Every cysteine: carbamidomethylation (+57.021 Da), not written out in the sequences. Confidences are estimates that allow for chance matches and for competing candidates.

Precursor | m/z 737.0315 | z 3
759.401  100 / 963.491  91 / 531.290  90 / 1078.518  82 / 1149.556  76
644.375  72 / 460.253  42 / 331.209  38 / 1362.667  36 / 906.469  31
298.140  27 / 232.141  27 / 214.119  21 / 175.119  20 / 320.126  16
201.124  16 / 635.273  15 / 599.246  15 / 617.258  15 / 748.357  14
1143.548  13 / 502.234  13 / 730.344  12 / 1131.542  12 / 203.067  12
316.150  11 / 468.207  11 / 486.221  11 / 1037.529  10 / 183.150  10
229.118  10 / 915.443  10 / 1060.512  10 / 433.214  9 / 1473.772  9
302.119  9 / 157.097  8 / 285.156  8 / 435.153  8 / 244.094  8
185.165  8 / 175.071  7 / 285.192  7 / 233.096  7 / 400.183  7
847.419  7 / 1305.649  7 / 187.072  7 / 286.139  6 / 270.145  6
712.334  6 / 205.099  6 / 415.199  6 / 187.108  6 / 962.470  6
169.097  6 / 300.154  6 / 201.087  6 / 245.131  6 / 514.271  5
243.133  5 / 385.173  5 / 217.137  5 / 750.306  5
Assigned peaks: 157.097 int VG | 175.071 a2 | 175.119 y1 | 187.072 int AD | 201.087 int AE | 201.124 int SL | 203.067 b2 | 205.099 int GF | 214.119 int VGG | 217.137 int ML-CO | 229.118 int DL | 232.141 y2 | 233.096 int TM | 244.094 int ADG | 245.131 int ML | 285.156 int GGVA | 286.139 int VAD | 298.140 b3-H2O | 300.154 int DLA | 302.119 int STM-H2O | 316.150 b3 | 320.126 int STM | 331.209 y3 | 385.173 b4-H2O | 433.214 int LSTM | 435.153 int DGFD | 460.253 y4 | 486.221 b5-H2O | 531.290 y5 | 617.258 b6-H2O | 635.273 b6 | 644.375 y6 | 730.344 b7-H2O | 748.357 b7 | 759.401 y7 | 847.419 b8 | 906.469 y8 | 963.491 y9 | 1060.512 y10-H2O | 1078.518 y10 | 1131.542 y11-H2O | 1149.556 y11 | 1305.649 y13 | 1362.667 y14
Likeliest peptide: DSLSTMLVGGVADGFDLAEVGR (very high)
Modifications: none
Monoisotopic mass: 2208.0732 Da
Precursor error: -0.3 ppm
From protein: Ferritin-like domain-containing protein (SRIMR7_13695, A0ABY3Z0C8)
Precursor neutral mass: 2208.073 Da
Residues whose order the peaks leave open: D1-S2, S4-M6, G10-V11

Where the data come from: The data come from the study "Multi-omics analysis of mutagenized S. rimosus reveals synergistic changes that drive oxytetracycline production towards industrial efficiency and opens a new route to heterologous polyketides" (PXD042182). The biological source of the sample is Streptomyces rimosus subsp. rimosus. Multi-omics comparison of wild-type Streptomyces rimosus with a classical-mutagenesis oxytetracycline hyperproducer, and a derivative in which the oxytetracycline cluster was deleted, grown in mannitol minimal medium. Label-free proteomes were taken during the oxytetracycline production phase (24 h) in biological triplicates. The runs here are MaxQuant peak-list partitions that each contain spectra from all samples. Conditions of this sample: material: cells. Proteolysis was carried out with trypsin. Measured on Q Exactive HF. Fragment peaks have been charge-reduced to 1+ wherever their charge could be determined.